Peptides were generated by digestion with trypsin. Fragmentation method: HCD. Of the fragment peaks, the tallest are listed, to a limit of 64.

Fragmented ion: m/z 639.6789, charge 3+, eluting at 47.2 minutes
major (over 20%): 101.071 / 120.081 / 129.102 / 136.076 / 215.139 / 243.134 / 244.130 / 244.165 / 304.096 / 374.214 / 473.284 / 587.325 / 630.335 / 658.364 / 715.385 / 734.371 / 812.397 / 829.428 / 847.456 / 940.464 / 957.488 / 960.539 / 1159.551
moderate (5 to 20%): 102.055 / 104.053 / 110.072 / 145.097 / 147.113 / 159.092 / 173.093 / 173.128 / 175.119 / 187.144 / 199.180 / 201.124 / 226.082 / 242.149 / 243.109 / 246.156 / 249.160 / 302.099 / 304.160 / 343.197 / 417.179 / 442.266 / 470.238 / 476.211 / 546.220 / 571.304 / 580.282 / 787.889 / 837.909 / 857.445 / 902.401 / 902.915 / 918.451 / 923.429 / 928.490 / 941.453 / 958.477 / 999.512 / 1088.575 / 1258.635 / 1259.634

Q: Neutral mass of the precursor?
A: (m/z − 1.00728) × 3 = 1916.015 Da.

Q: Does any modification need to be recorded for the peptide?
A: None.

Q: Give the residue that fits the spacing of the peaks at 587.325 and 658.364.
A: The step is 71.039; alanine (A) has residue mass 71.037 and matches it.

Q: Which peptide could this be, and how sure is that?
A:
- KDVVEYLLQNGANVQAR (0.99)

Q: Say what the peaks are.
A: 101.071 is imm(Q) | 102.055 is imm(E) | 136.076 is imm(Y) | 175.119 is y1 | 242.149 is int. LQ | 243.109 is int. QN | 244.130 is b2 | 246.156 is y2 | 343.197 is b3 | 374.214 is y3 | 442.266 is b4 | 473.284 is y4 | 571.304 is b5 | 587.325 is y5 | 630.335 is b11^2 | 658.364 is y6 | 715.385 is y7 | 734.371 is b6 | 812.397 is y8-17 | 829.428 is y8 | 847.456 is b7 | 940.464 is y9-17 | 957.488 is y9 | 960.539 is b8